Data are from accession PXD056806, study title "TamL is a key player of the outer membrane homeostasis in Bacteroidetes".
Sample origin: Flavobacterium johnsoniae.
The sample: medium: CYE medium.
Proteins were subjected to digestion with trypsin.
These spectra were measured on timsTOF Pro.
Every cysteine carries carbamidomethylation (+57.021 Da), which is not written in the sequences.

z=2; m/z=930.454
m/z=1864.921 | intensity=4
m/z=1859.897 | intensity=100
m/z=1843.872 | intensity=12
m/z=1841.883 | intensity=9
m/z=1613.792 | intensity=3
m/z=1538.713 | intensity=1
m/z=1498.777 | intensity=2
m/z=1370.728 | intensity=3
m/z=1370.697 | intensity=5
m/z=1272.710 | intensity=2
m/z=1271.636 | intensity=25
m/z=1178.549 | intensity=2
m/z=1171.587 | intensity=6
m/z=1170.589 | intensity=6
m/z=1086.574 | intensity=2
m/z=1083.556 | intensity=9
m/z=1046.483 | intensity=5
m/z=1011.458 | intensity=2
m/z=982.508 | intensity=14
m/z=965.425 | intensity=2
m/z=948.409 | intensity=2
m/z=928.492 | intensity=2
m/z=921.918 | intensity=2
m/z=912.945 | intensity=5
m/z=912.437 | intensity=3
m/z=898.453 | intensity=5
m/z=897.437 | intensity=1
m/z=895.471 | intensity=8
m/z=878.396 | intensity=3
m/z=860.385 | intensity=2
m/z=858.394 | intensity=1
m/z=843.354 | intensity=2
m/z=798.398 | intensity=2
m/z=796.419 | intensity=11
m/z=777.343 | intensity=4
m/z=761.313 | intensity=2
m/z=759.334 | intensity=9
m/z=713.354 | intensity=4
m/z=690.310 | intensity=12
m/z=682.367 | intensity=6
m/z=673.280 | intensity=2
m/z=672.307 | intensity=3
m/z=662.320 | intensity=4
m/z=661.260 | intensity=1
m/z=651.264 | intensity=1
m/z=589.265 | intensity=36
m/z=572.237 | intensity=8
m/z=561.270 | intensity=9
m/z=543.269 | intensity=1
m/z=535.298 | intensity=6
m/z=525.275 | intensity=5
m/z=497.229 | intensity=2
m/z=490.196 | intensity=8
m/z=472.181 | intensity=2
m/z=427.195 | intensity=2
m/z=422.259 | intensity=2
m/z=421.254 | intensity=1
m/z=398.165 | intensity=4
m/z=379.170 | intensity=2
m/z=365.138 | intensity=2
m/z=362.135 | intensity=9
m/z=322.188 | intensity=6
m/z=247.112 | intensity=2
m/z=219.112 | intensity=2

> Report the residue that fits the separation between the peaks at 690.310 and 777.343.
Observed difference: 87.033. Matching residue: serine (S). Residue mass: 87.032.

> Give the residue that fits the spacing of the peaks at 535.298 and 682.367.
Delta = 147.069; match: phenylalanine (F) (residue mass 147.068).

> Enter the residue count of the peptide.
16 amino acid residues.

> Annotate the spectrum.
1859.897: parent, 589.265: b5, 1271.636: y11, 982.508: y8, 690.310: b6, 796.419: y6, 1083.556: y9, 561.270: a5, 759.334: b7-H2O, 362.135: b3, 572.237: b5-NH3, 895.471: y7, 490.196: b4, 1171.587: y10 iso1, 682.367: y5, 535.298: y4, 1170.589: y10, 322.188: y2, 1046.483: b10-H2O, 898.453: parent-CH4SO++, 1370.697: y12, 777.343: b7, 662.320: a6, 1613.792: y14, 672.307: b6-H2O, 878.396: b8, 219.112: a2, 860.385: b8-H2O, 247.112: b2, 1498.777: y13, 965.425: b9, 1178.549: b11, 673.280: b6-NH3, 948.409: b9-NH3, 472.181: b4-H2O, 798.398: y14-H2O++, 1538.713: b14, 421.254: y3

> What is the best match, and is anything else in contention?
M(ox)VDQVTSTSVNFNVFR (prob. 99%)

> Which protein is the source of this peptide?
RagB/SusD domain protein (Fjoh_0404, A5FMX2), residues 48 to 63.

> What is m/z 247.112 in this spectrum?
The ion b2 accounts for m/z 247.112: the first 2 residues (MV), charge 1+.

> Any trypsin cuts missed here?
No, none.